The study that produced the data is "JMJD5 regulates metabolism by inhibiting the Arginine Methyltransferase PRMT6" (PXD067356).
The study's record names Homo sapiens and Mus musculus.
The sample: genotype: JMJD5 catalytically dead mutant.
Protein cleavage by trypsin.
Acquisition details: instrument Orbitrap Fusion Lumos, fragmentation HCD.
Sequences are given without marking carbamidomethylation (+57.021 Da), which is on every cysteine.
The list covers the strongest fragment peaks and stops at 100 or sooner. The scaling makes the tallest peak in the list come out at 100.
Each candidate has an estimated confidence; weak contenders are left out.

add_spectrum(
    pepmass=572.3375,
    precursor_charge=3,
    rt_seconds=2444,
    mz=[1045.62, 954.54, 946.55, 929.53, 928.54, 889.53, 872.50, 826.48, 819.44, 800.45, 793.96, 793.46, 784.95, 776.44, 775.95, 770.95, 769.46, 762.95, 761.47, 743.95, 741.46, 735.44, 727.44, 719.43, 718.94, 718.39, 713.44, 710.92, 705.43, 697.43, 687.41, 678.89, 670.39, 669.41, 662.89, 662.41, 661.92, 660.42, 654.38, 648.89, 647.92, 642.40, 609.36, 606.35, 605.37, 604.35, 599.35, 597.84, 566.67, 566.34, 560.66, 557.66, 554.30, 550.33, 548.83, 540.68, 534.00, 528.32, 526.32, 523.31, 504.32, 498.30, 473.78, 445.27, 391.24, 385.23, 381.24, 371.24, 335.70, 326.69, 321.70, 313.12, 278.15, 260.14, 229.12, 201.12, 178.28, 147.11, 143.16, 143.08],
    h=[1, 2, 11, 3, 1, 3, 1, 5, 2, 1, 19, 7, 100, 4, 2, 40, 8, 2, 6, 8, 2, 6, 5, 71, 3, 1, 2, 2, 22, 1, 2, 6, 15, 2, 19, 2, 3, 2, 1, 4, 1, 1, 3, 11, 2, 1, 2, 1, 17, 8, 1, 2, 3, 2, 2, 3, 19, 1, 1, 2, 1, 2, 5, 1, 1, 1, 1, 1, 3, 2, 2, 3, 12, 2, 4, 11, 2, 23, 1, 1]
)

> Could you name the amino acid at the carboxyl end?
It is lysine (K).

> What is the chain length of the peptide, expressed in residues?
Number of residues: 15.

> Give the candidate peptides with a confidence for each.
DLIRTAVGQTRLLMK - confident

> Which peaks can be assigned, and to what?
  147.11 y(1)
  201.12 a(2)
  229.12 b(2)
  260.14 y(2)-H2O
  278.15 y(2)
  326.69 b(6)-H2O²⁺
  335.70 b(6)²⁺
  381.24 y(6)²⁺
  385.23 b(7)²⁺
  391.24 y(3)
  445.27 y(7)²⁺
  473.78 y(8)²⁺
  498.30 b(4)
  504.32 y(4)
  523.31 y(9)²⁺
  534.00 y(14)³⁺
  566.34 p-H2O³⁺
  566.67 p-NH3³⁺
  597.84 b(11)-NH3²⁺
  599.35 b(5)
  606.35 b(11)²⁺
  609.36 y(11)²⁺
  642.40 a(6)
  654.38 b(12)-NH3²⁺
  660.42 y(5)
  662.89 b(12)²⁺
  670.39 b(6)
  678.89 y(12)-NH3²⁺
  687.41 y(12)²⁺
  710.92 b(13)-NH3²⁺
  719.43 b(13)²⁺
  735.44 y(13)-NH3²⁺
  741.46 a(7)
  743.95 y(13)²⁺
  761.47 y(6)
  769.46 b(7)
  775.95 b(14)-H2O²⁺
  776.44 b(14)-NH3²⁺
  784.95 b(14)²⁺
  826.48 b(8)
  872.50 y(7)-NH3
  889.53 y(7)
  928.54 y(8)-H2O
  929.53 y(8)-NH3
  946.55 y(8)
  954.54 b(9)
  1045.62 y(9)